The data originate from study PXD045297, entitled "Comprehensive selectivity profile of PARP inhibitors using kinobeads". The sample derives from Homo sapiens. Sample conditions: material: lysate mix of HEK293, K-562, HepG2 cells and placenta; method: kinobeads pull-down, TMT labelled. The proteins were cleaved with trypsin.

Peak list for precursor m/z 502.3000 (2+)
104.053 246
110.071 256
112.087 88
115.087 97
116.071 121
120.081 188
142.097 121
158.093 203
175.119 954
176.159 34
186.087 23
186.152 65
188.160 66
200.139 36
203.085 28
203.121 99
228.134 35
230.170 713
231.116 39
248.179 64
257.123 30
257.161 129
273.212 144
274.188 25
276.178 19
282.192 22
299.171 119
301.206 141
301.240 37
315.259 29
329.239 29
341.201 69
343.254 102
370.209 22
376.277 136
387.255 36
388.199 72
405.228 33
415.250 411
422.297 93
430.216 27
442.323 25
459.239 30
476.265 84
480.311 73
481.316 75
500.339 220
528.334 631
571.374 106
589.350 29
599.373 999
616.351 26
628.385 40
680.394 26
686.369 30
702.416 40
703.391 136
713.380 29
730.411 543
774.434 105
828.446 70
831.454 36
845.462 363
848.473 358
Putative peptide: [TMT6plex]-ANIAMVR
Confidence in the match: near certain
Mods: a TMT 6/10/11-plex tag on the N-terminus | Chemical formula: C40[13C]4H79N12[15N]O11S | Mass error: +0.7 ppm | Matched intensity: 69% | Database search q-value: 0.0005 | Source protein: 5'-AMP-activated protein kinase subunit gamma-1 (PRKAG1, P54619) | Residues: 202-208 | Protein's organism: Homo sapiens | Order not fixed by the main ion series: none
Fragment annotation: imm. M = 104.053, imm. R-NH3 = 112.087, y1-NH3 = 158.093, y1 = 175.119, internal NI-CO = 200.139, internal AM = 203.085, internal MV-CO = 203.121, internal NI = 228.134, cleaved tag = 230.170, internal MV = 231.116, y2-NH3 = 257.161, a1 = 273.212, y2 = 274.188, internal NIA = 299.171, b1 = 301.206, a2 = 387.255, y3-NH3 = 388.199, y3 = 405.228, b2 = 415.250, y4-NH3 = 459.239, y4 = 476.265, a3 = 500.339, b3 = 528.334, a4 = 571.374, y5 = 589.350, b4 = 599.373, y6-NH3 = 686.369, a5 = 702.416, y6 = 703.391, b5-NH3 = 713.380, b5 = 730.411